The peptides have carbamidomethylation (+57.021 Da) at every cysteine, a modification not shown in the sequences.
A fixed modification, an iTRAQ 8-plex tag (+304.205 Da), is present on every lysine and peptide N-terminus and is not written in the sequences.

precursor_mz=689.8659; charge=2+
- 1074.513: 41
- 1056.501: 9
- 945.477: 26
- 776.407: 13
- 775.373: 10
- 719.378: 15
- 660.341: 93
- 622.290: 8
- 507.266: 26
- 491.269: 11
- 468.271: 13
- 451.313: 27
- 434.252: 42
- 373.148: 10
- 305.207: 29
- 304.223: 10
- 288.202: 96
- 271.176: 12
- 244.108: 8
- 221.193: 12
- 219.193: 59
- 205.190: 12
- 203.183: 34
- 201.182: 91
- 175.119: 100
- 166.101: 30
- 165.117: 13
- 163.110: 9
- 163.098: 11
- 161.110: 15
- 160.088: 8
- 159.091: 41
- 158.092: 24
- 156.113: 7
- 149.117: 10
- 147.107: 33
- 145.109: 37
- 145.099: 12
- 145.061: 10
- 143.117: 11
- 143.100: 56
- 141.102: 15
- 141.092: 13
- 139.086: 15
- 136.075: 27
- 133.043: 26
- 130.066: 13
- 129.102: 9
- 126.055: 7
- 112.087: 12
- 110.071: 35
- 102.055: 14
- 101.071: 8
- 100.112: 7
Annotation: {"175.119": "y(1) +R", "288.202": "y(2) +I", "660.341": "y(5) +GWE", "775.373": "y(6) +D", "945.477": "y(8) +GI", "434.252": "b(1) +E", "491.269": "b(2) +G", "719.378": "b(4) +ID", "776.407": "b(5) +G", "158.092": "y(1)-NH3", "271.176": "y(2)-NH3", "373.148": "int GWE", "102.055": "imm(E)", "112.087": "imm(R-NH3)", "159.091": "imm(W)"}
Proposed peptide: EGIDGWEIR [very high]
Mods: only the fixed ones
Theoretical neutral mass: 1377.7195 Da
Mass error: -1.7 ppm
Share of listed intensity explained: 39%
Cleavages seen: 7 of 8
Protein match: Cytochrome c oxidase subunit 5A, mitochondrial (COX5A, Q94514)
Position in protein: 51-59
Taxon: Drosophila melanogaster
Neutral mass: 1377.717 Da

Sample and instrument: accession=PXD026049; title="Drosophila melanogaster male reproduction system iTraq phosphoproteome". The sample was prepared from Drosophila melanogaster. Male reproductive systems (testis, accessory gland, ejaculatory duct and bulb) dissected; proteins extracted, digested, iTRAQ-labelled, phosphopeptides enriched with TiO2; LC-MS/MS on Q Exactive HF. Sample details: material: male reproductive system (testis, accessory gland, ejaculatory duct, ejaculatory bulb); extract: TiO2 phosphopeptide enrichment; mixed conditions: Wolbachia wMel-infected and uninfected males, 3 replicates each. Digestion protease: trypsin. Peptides were fragmented with HCD and the spectra were recorded on Q Exactive HF.